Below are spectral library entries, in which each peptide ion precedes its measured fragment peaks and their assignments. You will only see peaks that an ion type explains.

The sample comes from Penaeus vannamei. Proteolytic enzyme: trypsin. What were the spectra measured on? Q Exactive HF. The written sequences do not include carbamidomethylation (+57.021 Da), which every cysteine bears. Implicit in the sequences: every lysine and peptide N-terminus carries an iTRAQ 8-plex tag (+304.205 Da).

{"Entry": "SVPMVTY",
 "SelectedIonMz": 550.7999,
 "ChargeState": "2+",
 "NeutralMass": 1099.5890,
 "m_z": [136.075, 182.080, 283.127, 392.241, 463.320, 473.298, 491.310, 691.404, 719.402, 818.471],
 "ab": [672, 707, 602, 516, 182, 307, 999, 182, 716, 183],
 "ion": ["Y immonium", "y1", "y2", "b1", "a2", "b2-H2O", "b2", "a4", "b4", "b5"]}
Chance of being right: 98%